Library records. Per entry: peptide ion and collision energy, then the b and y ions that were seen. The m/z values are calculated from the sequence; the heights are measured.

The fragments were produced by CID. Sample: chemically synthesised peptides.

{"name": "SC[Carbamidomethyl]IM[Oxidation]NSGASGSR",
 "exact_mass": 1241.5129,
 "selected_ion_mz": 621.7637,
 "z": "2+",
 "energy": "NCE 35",
 "peaks": {"248.070": [349, "b2"], "262.151": [82, "y2"], "311.151": [11, "y7^2"], "319.172": [198, "y3"], "361.154": [177, "b3"], "368.173": [6, "y8^2"], "406.204": [650, "y4"], "477.242": [228, "y5"], "498.232": [326, "y10^2"], "508.189": [349, "b4"], "534.263": [787, "y6"], "578.248": [267, "y11^2"], "709.264": [184, "b6"], "735.338": [569, "y8"], "766.286": [51, "b7"], "837.323": [230, "b8"], "882.373": [1000, "y9"], "924.355": [69, "b9"], "981.376": [63, "b10"], "995.457": [638, "y10"], "1068.408": [121, "b11"]}}

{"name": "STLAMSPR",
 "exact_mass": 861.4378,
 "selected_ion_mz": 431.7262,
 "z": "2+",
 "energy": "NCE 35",
 "peaks": {"175.119": [30, "y1"], "189.087": [295, "b2"], "272.172": [134, "y2"], "281.144": [4, "y5^2"], "302.171": [217, "b3"], "337.686": [496, "y6^2"], "359.204": [734, "y3"], "373.208": [713, "b4"], "388.210": [53, "y7^2"], "490.244": [959, "y4"], "504.249": [416, "b5"], "561.281": [1000, "y5"], "591.281": [114, "b6"], "674.365": [883, "y6"], "688.333": [13, "b7"], "775.413": [1, "y7"]}}

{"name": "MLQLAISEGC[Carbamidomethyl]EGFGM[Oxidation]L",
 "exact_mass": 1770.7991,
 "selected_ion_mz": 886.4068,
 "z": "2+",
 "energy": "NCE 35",
 "peaks": {"279.137": [7, "y2"], "336.159": [26, "y3"], "373.190": [36, "b3"], "483.227": [18, "y4"], "486.274": [35, "b4"], "540.249": [107, "y5"], "557.312": [137, "b5"], "669.291": [54, "y6"], "670.396": [621, "b6"], "757.428": [76, "b7"], "829.322": [43, "y7"], "886.470": [2, "b8"], "943.492": [24, "b9"], "1015.386": [87, "y9"], "1102.418": [1000, "y10"], "1103.522": [538, "b10"], "1215.502": [125, "y11"], "1232.565": [56, "b11"], "1286.539": [72, "y12"], "1289.586": [23, "b12"], "1399.623": [38, "y13"], "1436.655": [91, "b13"], "1493.676": [16, "b14"], "1527.682": [3, "y14"], "1640.712": [1, "b15"], "1640.766": [1, "y15"]}}

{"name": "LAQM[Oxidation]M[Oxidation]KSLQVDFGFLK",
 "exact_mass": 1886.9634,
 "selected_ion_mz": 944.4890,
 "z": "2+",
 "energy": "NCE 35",
 "peaks": {"313.187": [17, "b3"], "407.265": [40, "y3"], "460.222": [52, "b4"], "464.287": [115, "y4"], "468.238": [5, "b8^2"], "477.258": [3, "y8^2"], "532.267": [12, "b9^2"], "577.316": [6, "y10^2"], "581.802": [16, "b10^2"], "607.258": [64, "b5"], "611.355": [1000, "y5"], "639.315": [24, "b11^2"], "641.364": [10, "y11^2"], "712.849": [18, "b12^2"], "726.382": [376, "y6"], "735.353": [112, "b6"], "741.360": [84, "b13^2"], "788.399": [192, "y13^2"], "814.894": [143, "b14^2"], "822.385": [76, "b7"], "825.451": [204, "y7"], "852.428": [132, "y14^2"], "871.436": [247, "b15^2"], "887.947": [112, "y15^2"], "935.469": [622, "b8"], "953.509": [87, "y8"], "1063.527": [111, "b9"], "1066.593": [175, "y9"], "1153.625": [502, "y10"], "1162.596": [153, "b10"], "1277.623": [668, "b11"], "1281.720": [155, "y11"], "1424.691": [75, "b12"], "1428.755": [64, "y12"], "1481.713": [20, "b13"], "1575.791": [18, "y13"], "1628.781": [60, "b14"], "1741.865": [24, "b15"]}}

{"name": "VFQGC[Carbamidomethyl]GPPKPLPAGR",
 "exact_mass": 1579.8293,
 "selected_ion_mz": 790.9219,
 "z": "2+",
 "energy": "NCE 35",
 "peaks": {"232.140": [7, "y2"], "303.178": [16, "y3"], "375.203": [70, "b3"], "400.230": [441, "y4"], "418.261": [20, "y8^2"], "432.224": [19, "b4"], "466.787": [66, "y9^2"], "486.242": [33, "b9^2"], "513.314": [90, "y5"], "534.768": [29, "b10^2"], "575.313": [85, "y11^2"], "591.310": [19, "b11^2"], "592.255": [17, "b5"], "603.824": [196, "y12^2"], "610.367": [1000, "y6"], "649.276": [45, "b6"], "667.854": [224, "y13^2"], "675.355": [68, "b13^2"], "738.462": [58, "y7"], "741.388": [325, "y14^2"], "746.329": [189, "b7"], "835.515": [137, "y8"], "843.382": [42, "b8"], "932.568": [404, "y9"], "971.477": [78, "b9"], "989.589": [331, "y10"], "1068.530": [18, "b10"], "1149.620": [55, "y11"], "1181.614": [237, "b11"], "1206.641": [231, "y12"], "1334.700": [19, "y13"], "1349.703": [36, "b13"], "1406.725": [36, "b14"]}}

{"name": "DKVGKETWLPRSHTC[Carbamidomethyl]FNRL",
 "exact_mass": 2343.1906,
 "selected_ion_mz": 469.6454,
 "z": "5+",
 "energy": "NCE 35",
 "peaks": {"132.102": [3, "y1"], "144.605": [1, "y2^2"], "172.102": [6, "b3^2"], "176.776": [1, "b5^3"], "244.129": [108, "b2"], "253.473": [17, "b7^3"], "264.661": [21, "b5^2"], "275.161": [18, "y4^2"], "288.203": [74, "y2"], "315.499": [42, "b8^3"], "316.489": [21, "y7^3"], "329.182": [78, "b6^2"], "343.198": [97, "b3"], "353.194": [24, "b9^3"], "355.176": [143, "y5^2"], "379.706": [49, "b7^2"], "397.533": [50, "y9^3"], "400.219": [75, "b4"], "402.246": [229, "y3"], "405.700": [833, "y6^2"], "429.884": [332, "y10^3"], "474.229": [77, "y7^2"], "512.276": [689, "b13^3"], "545.958": [229, "b14^3"], "549.314": [1000, "y4"], "563.288": [600, "y13^3"], "599.302": [36, "b15^3"], "606.302": [423, "y14^3"], "644.322": [565, "y10^2"], "648.325": [74, "b16^3"], "655.864": [40, "b11^2"], "657.357": [37, "b6"], "668.007": [133, "y16^3"], "686.339": [8, "b17^3"], "699.380": [18, "b12^2"], "700.864": [238, "y11^2"], "701.030": [238, "y17^3"], "709.345": [191, "y5"], "738.373": [4, "b18^3"], "743.729": [4, "y18^3"], "758.404": [22, "b7"], "793.904": [75, "y12^2"], "810.393": [22, "y6"], "844.428": [16, "y13^2"], "898.449": [4, "b15^2"], "908.949": [11, "y14^2"], "944.484": [2, "b8"], "1001.507": [1, "y16^2"], "1034.484": [1, "y8"], "1057.568": [4, "b9"], "1154.620": [2, "b10"]}}

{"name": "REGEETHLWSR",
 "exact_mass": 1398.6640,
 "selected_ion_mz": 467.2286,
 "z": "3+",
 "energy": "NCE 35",
 "peaks": {"172.090": [2, "b3^2"], "175.119": [65, "y1"], "262.151": [76, "y2"], "281.161": [20, "y4^2"], "286.151": [63, "b2"], "343.172": [28, "b3"], "349.690": [359, "y5^2"], "351.656": [11, "b6^2"], "400.214": [586, "y6^2"], "420.186": [746, "b7^2"], "448.230": [896, "y3"], "472.215": [75, "b4"], "476.728": [109, "b8^2"], "529.257": [19, "y8^2"], "557.767": [35, "y9^2"], "561.314": [1000, "y4"], "569.767": [46, "b9^2"], "601.258": [607, "b5"], "613.283": [78, "b10^2"], "622.289": [36, "y10^2"], "698.373": [78, "y5"], "702.305": [351, "b6"], "799.421": [12, "y6"], "839.364": [86, "b7"], "928.464": [5, "y7"], "952.448": [7, "b8"], "1114.528": [3, "y9"]}}

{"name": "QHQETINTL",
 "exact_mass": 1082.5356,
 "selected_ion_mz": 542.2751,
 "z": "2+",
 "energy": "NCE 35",
 "peaks": {"233.150": [203, "y2"], "262.117": [1, "b4^2"], "266.125": [16, "b2"], "347.193": [257, "y3"], "369.182": [10, "b6^2"], "394.183": [15, "b3"], "426.204": [103, "b7^2"], "460.277": [134, "y4"], "476.728": [1000, "b8^2"], "478.246": [13, "y8^2"], "523.226": [68, "b4"], "561.324": [49, "y5"], "624.274": [109, "b5"], "690.367": [10, "y6"], "737.358": [502, "b6"], "818.425": [21, "y7"], "851.401": [332, "b7"], "952.448": [42, "b8"]}}

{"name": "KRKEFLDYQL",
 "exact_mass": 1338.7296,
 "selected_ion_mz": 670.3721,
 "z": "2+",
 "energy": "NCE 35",
 "peaks": {"260.160": [22, "y2"], "285.203": [11, "b2"], "345.208": [1, "b5^2"], "401.750": [5, "b6^2"], "413.298": [32, "b3"], "423.224": [82, "y3"], "459.264": [30, "b7^2"], "528.274": [15, "y8^2"], "538.251": [38, "y4"], "540.795": [71, "b8^2"], "542.341": [47, "b4"], "604.825": [1000, "b9^2"], "606.325": [66, "y9^2"], "689.409": [29, "b5"], "798.403": [16, "y6"], "802.493": [80, "b6"], "917.520": [409, "b7"], "927.446": [4, "y7"], "1055.541": [14, "y8"], "1080.584": [78, "b8"], "1208.642": [4, "b9"], "1211.642": [5, "y9"]}}

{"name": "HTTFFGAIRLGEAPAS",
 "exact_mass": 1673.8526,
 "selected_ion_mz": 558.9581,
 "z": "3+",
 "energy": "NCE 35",
 "peaks": {"177.087": [1, "y2"], "239.114": [3, "b2"], "244.119": [1, "b4^2"], "274.140": [124, "y3"], "340.162": [1, "b3"], "345.177": [62, "y4"], "346.164": [12, "b6^2"], "381.682": [6, "b7^2"], "400.717": [3, "y8^2"], "438.224": [13, "b8^2"], "457.259": [6, "y9^2"], "474.219": [15, "y5"], "487.230": [5, "b4"], "492.777": [4, "y10^2"], "516.275": [53, "b9^2"], "521.288": [26, "y11^2"], "531.241": [18, "y6"], "572.817": [18, "b10^2"], "594.822": [2, "y12^2"], "601.327": [53, "b11^2"], "634.298": [2, "b5"], "644.325": [19, "y7"], "665.849": [249, "b12^2"], "701.367": [1000, "b13^2"], "718.880": [9, "y14^2"], "749.894": [7, "b14^2"], "762.357": [7, "b7"], "769.404": [3, "y15^2"], "785.412": [259, "b15^2"], "800.426": [8, "y8"], "875.441": [1, "b8"], "913.510": [2, "y9"], "984.547": [1, "y10"], "1041.569": [1, "y11"], "1188.637": [1, "y12"], "1335.706": [1, "y13"]}}

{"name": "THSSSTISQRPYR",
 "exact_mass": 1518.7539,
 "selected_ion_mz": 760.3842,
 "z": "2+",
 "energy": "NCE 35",
 "peaks": {"239.114": [505, "b2"], "301.132": [6, "b6^2"], "326.146": [246, "b3"], "338.182": [27, "y2"], "357.674": [4, "b7^2"], "413.178": [125, "b4"], "435.235": [1000, "y3"], "465.220": [17, "b9^2"], "500.210": [56, "b5"], "510.783": [49, "y8^2"], "554.299": [154, "y9^2"], "591.336": [148, "y4"], "597.815": [310, "y10^2"], "601.258": [187, "b6"], "641.331": [679, "y11^2"], "673.328": [183, "b12^2"], "709.860": [583, "y12^2"], "714.342": [402, "b7"], "719.395": [206, "y5"], "801.374": [127, "b8"], "806.427": [188, "y6"], "919.511": [128, "y7"], "929.432": [89, "b9"], "1020.559": [156, "y8"], "1085.533": [988, "b10"], "1107.591": [98, "y9"], "1182.586": [14, "b11"], "1194.623": [96, "y10"], "1281.655": [131, "y11"], "1345.650": [389, "b12"]}}